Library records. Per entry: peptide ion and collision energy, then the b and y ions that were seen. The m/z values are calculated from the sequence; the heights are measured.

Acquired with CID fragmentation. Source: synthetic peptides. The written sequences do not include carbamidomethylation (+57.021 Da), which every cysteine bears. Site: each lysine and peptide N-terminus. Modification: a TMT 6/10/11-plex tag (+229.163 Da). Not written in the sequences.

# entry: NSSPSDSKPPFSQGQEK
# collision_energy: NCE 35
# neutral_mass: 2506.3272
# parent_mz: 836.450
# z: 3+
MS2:
317.192[2] [y3 2+]
344.213[9] [b1]
345.703[8] [y4 2+]
376.276[20] [y1]
431.245[9] [b2]
453.248[2] [y6 2+]
505.318[11] [y2]
518.277[19] [b3]
526.782[2] [y7 2+]
575.309[4] [y8 2+]
615.330[20] [b4]
623.835[54] [y9 2+]
631.343[68] [b8 2+]
633.377[10] [y3]
679.869[12] [b9 2+]
690.398[23] [y4]
702.362[12] [b5]
728.396[9] [b10 2+]
801.930[49] [b11 2+]
802.464[29] [y10 2+]
817.389[92] [b6]
818.457[100] [y5]
845.446[12] [b12 2+]
845.980[78] [y11 2+]
903.494[9] [y12 2+]
904.421[11] [b7]
905.489[19] [y6]
909.475[14] [b13 2+]
937.986[9] [b14 2+]
947.010[5] [y13 2+]
995.536[38] [y14 2+]
1002.015[13] [b15 2+]
1039.052[8] [y15 2+]
1052.557[7] [y7]
1066.537[18] [b16 2+]
1082.568[6] [y16 2+]
1149.610[14] [y8]
1246.663[62] [y9]
1261.679[21] [b8]
1690.953[2] [y11]

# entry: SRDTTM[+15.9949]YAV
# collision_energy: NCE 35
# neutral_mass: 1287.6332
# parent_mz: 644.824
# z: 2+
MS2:
469.234[10] [b6 2+]
550.766[40] [b7 2+]
586.284[100] [b8 2+]
588.330[50] [b3]

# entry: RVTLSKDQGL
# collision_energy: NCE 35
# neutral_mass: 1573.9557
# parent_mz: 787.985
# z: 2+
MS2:
386.271[2] [b1]
572.384[3] [b6 2+]
629.898[100] [b7 2+]
693.927[6] [b8 2+]
699.471[1] [b4]
722.438[8] [b9 2+]
876.499[2] [y6]
1090.631[2] [y8]
1189.699[4] [y9]

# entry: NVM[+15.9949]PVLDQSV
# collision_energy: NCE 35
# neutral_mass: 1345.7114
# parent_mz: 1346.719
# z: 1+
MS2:
443.282[11] [b2]
561.288[1] [y5]
590.317[23] [b3]
687.370[1] [b4]
757.409[13] [y7]
786.438[19] [b5]
899.522[23] [b6]
904.444[5] [y8]
1003.513[1] [y9]
1014.549[100] [b7]
1142.608[30] [b8]
1229.640[26] [b9]

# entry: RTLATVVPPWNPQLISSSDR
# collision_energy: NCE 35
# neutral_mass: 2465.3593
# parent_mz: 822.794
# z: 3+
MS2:
377.178[3] [y3]
386.271[2] [b1]
436.282[5] [b6 2+]
485.816[22] [b7 2+]
487.319[2] [b2]
501.764[3] [y9 2+]
534.342[6] [b8 2+]
551.242[4] [y5]
558.786[2] [y10 2+]
582.869[2] [b9 2+]
651.826[2] [y11 2+]
664.326[5] [y6]
675.908[6] [b10 2+]
700.352[5] [y12 2+]
732.930[20] [b11 2+]
748.878[100] [y13 2+]
772.488[9] [b5]
777.410[8] [y7]
781.456[5] [b12 2+]
798.412[8] [y14 2+]
845.486[5] [b13 2+]
871.556[5] [b6]
898.471[1] [y16 2+]
902.028[4] [b14 2+]
905.469[2] [y8]
933.989[1] [y17 2+]
958.570[4] [b15 2+]
970.625[38] [b7]
990.531[1] [y18 2+]
1002.521[12] [y9]
1041.055[1] [y19 2+]
1045.602[4] [b17 2+]
1067.677[2] [b8]
1116.564[4] [y10]
1146.631[5] [b19 2+]
1302.644[3] [y11]
1399.696[4] [y12]
1464.852[2] [b11]
1496.749[8] [y13]

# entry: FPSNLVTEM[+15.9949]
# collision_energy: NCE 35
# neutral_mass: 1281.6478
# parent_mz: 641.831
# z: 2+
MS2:
396.144[67] [y3]
495.212[22] [y4]
608.296[11] [y5]
788.450[22] [b5]
887.519[100] [b6]
988.567[33] [b7]
1117.609[44] [b8]

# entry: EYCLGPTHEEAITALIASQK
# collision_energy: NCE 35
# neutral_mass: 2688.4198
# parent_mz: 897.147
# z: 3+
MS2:
359.213[1] [b1]
376.276[29] [y1]
480.308[1] [y7 2+]
504.334[20] [y2]
530.832[1] [y8 2+]
587.374[2] [y9 2+]
591.366[52] [y3]
594.289[3] [b8 2+]
658.811[5] [b9 2+]
662.403[52] [y4]
682.307[4] [b3]
687.414[2] [y11 2+]
723.332[13] [b10 2+]
751.935[2] [y12 2+]
758.851[19] [b11 2+]
775.488[40] [y5]
795.391[3] [b4]
815.393[52] [b12 2+]
820.464[9] [y13 2+]
852.412[9] [b5]
865.917[33] [b13 2+]
870.988[15] [y14 2+]
888.572[37] [y6]
901.435[12] [b14 2+]
948.025[1] [y16 2+]
949.465[4] [b6]
957.977[100] [b15 2+]
959.609[56] [y7]
1004.567[1] [y17 2+]
1014.519[89] [b16 2+]
1050.513[91] [b7]
1060.656[16] [y8]
1084.583[18] [y18 2+]
1093.554[28] [b18 2+]
1157.583[34] [b19 2+]
1166.114[4] [y19 2+]
1173.740[4] [y9]
1187.572[2] [b8]
1244.778[3] [y10]
1639.922[5] [y13]

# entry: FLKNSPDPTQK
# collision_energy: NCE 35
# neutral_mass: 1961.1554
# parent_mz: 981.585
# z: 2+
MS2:
376.276[4] [y1]
377.239[2] [b1]
504.334[3] [y2]
630.871[6] [b7 2+]
702.435[100] [y4]
793.469[3] [y10 2+]
847.581[5] [b3]
914.514[5] [y6]
961.624[6] [b4]
1001.547[3] [y7]
1048.656[6] [b5]
1115.589[4] [y8]
1260.735[100] [b7]
1458.836[1] [b9]
1472.847[3] [y9]
1585.931[1] [y10]
1586.894[6] [b10]

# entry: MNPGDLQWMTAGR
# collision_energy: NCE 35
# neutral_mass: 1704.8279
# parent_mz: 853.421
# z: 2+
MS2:
303.178[3] [y3]
361.211[19] [b1]
404.225[4] [y4]
475.254[29] [b2]
535.266[5] [y5]
567.772[1] [y10 2+]
572.306[4] [b3]
616.298[4] [y11 2+]
629.328[5] [b4]
673.320[4] [y12 2+]
721.345[10] [y6]
744.355[97] [b5]
857.439[3] [b6]
962.488[100] [y8]
985.497[24] [b7]
1077.515[3] [y9]
1134.536[5] [y10]
1171.577[8] [b8]
1231.589[45] [y11]
1302.617[6] [b9]
1345.632[24] [y12]
1403.665[3] [b10]
1531.724[5] [b12]

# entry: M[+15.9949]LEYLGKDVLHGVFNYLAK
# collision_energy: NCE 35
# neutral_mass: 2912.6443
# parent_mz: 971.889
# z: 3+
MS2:
376.276[33] [y1]
447.313[33] [y2]
560.397[17] [y3]
639.364[33] [y9 2+]
712.897[33] [b8 2+]
723.460[17] [y4]
745.440[33] [y11 2+]
762.431[33] [b9 2+]
818.973[50] [b10 2+]
837.503[33] [y5]
887.502[100] [b11 2+]
895.480[17] [b5]
916.013[33] [b12 2+]
952.501[33] [b6]
984.572[50] [y6]
1010.093[33] [y14 2+]
1039.081[33] [b14 2+]
1083.640[17] [y7]
1096.103[33] [b15 2+]
1140.661[83] [y8]
1148.167[33] [y16 2+]
1177.635[17] [b16 2+]
1212.688[17] [y17 2+]
1234.177[17] [b17 2+]
1269.230[50] [y18 2+]
1277.720[50] [y9]
1489.873[33] [y11]

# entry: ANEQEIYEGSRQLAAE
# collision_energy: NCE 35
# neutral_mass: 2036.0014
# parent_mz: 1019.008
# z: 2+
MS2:
301.207[4] [b1]
415.250[9] [b2]
416.220[3] [y8 2+]
544.293[20] [b3]
562.273[1] [y10 2+]
618.815[1] [y11 2+]
672.351[19] [b4]
687.378[5] [y6]
753.873[30] [b11 2+]
774.410[11] [y7]
801.394[58] [b5]
817.902[25] [b12 2+]
831.432[67] [y8]
868.908[2] [y15 2+]
874.444[45] [b13 2+]
909.963[89] [b14 2+]
914.478[52] [b6]
945.481[100] [b15 2+]
960.474[20] [y9]
1077.541[29] [b7]
1123.538[36] [y10]
1206.584[51] [b8]
1236.622[30] [y11]
1263.605[7] [b9]
1350.637[6] [b10]
1365.664[14] [y12]
1493.723[15] [y13]
1506.739[3] [b11]
1622.766[5] [y14]
1736.809[13] [y15]
1747.881[1] [b13]

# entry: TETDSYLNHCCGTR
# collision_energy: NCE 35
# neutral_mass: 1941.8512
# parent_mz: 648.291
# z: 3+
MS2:
276.167[3] [y2]
327.128[3] [y5 2+]
331.218[7] [b1]
333.188[7] [y3]
395.658[13] [y6 2+]
452.679[13] [y7 2+]
460.260[10] [b2]
493.219[20] [y4]
509.221[10] [y8 2+]
561.308[17] [b3]
590.753[20] [y9 2+]
634.269[100] [y10 2+]
653.249[13] [y5]
676.335[63] [b4]
691.782[3] [y11 2+]
725.827[10] [b10 2+]
742.306[7] [y12 2+]
763.367[33] [b5]
790.308[40] [y6]
805.842[10] [b11 2+]
806.828[7] [y13 2+]
834.353[7] [b12 2+]
884.877[30] [b13 2+]
904.351[33] [y7]
926.430[37] [b6]
1017.435[7] [y8]
1039.515[13] [b7]
1153.557[17] [b8]

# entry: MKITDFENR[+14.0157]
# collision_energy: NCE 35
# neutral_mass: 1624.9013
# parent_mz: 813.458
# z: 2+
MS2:
303.178[22] [y2]
361.211[2] [b1]
524.317[23] [b5 2+]
579.289[83] [y4]
597.852[4] [b6 2+]
633.356[3] [y8 2+]
662.373[9] [b7 2+]
694.315[4] [y5]
718.469[13] [b2]
719.394[22] [b8 2+]
795.363[11] [y6]
831.553[5] [b3]
908.447[7] [y7]
932.600[4] [b4]
1047.627[100] [b5]
1194.696[3] [b6]
1265.705[3] [y8]
1323.738[25] [b7]
1437.781[6] [b8]

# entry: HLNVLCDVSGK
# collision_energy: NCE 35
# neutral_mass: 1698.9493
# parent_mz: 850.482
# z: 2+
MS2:
367.229[35] [b1]
367.716[4] [y5 2+]
376.276[8] [y1]
433.297[17] [y2]
480.313[29] [b2]
520.329[35] [y3]
541.287[1] [b7 2+]
594.356[45] [b3]
619.398[100] [y4]
634.337[1] [b9 2+]
693.424[52] [b4]
734.425[23] [y5]
806.509[38] [b5]
894.455[47] [y6]
966.539[8] [b6]
1007.539[75] [y7]
1081.566[85] [b7]
1106.608[25] [y8]
1180.635[19] [b8]
1220.651[55] [y9]
1267.667[5] [b9]
1324.688[5] [b10]
1333.735[45] [y10]